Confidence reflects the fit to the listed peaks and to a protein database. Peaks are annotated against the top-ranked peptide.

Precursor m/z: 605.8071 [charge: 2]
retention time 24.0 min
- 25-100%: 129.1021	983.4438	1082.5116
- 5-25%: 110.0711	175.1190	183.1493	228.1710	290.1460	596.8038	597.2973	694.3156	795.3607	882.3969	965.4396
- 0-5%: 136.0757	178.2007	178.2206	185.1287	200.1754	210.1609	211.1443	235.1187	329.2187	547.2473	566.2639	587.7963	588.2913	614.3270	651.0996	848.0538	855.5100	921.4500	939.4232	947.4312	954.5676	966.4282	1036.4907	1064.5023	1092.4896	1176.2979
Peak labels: y1 (175.12), y2 (290.15), y4 (547.25), y5 (694.32), y6 (795.36), y7 (882.40), y8 (983.44), y9 (1082.51), b2 (228.17), b3 (329.22), b9 (1036.49), y8-H2O (965.44), y9-H2O (1064.50), b2-H2O (210.16), b2-NH3 (211.14), a2 (200.18), precursor-H2O++ (596.80), precursor-NH3++ (597.30)
Candidate peptides:
1. KVTSTFQEDR, 0.99
Mods: none; Error: +0.6 ppm; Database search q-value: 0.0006; Order taken from the database: Q7-E8

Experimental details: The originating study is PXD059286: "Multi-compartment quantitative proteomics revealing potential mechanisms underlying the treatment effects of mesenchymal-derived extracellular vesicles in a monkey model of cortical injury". The sample was sourced from Macaca mulatta. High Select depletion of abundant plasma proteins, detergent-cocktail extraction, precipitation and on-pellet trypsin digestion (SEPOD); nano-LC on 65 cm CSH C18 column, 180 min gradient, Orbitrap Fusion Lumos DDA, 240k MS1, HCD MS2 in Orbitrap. Experimental condition: material: depleted plasma; health: cortical injury of primary motor cortex; time: 14 days after injury (before second infusion). Enzyme: trypsin. Tandem mass spectra were obtained on Orbitrap Fusion Lumos by means of HCD fragmentation.